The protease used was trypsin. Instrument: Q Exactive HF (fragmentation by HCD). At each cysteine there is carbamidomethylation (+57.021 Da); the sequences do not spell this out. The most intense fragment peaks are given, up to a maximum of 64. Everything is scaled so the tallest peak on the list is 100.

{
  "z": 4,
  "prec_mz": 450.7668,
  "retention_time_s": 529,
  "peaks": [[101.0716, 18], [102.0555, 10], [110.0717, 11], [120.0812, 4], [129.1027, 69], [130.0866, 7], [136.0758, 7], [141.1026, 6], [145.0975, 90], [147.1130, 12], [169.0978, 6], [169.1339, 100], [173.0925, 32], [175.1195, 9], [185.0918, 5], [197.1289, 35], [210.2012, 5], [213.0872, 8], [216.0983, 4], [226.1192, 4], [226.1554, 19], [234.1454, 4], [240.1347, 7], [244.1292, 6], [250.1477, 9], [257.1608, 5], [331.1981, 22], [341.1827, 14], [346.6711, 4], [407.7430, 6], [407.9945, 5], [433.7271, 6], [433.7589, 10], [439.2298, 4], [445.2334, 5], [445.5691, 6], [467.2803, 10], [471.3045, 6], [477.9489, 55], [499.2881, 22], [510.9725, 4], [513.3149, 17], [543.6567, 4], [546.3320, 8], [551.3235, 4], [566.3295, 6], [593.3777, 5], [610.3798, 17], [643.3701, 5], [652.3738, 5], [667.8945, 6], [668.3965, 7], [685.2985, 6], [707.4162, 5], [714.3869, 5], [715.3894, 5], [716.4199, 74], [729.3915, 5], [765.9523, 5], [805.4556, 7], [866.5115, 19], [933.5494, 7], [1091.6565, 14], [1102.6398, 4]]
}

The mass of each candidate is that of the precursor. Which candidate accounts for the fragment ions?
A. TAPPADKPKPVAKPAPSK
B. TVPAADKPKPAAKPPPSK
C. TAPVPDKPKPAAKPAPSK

Candidate C: TAPVPDKPKPAAKPAPSK.

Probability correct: 99%
Annotated peaks: {"y1 +K": 147.1130, "y2 +S": 234.1454, "y3 +P": 331.1981, "y5 +PA": 499.2881, "y5++": 250.1477, "y8+++ +AAK": 257.1608, "y9 +P": 866.5115, "y9++": 433.7589, "y11 +PK": 1091.6565, "y11++": 546.3320, "y12++ +K": 610.3798, "y13++ +D": 667.8945, "y14++ +P": 716.4199, "y14+++": 477.9489, "y15++ +V": 765.9523, "y15+++": 510.9725, "y16++++ +P": 407.7430, "b2 +TA": 173.0925, "y1-H2O": 129.1027, "y1-NH3": 130.0866, "y14-H2O++": 707.4162, "a2": 145.0975, "int AP-CO": 141.1026, "int AP": 169.0978, "int PV-CO": 169.1339, "int PS": 185.0918, "int PV": 197.1289, "int PD": 213.0872, "int KP": 226.1554, "int PAA": 240.1347, "int DK": 244.1292, "int PDK": 341.1827, "int PDKPK": 566.3295, "int PKPAAK": 593.3777, "y16++++ M+1": 407.9945, "y13++ M+1": 668.3965}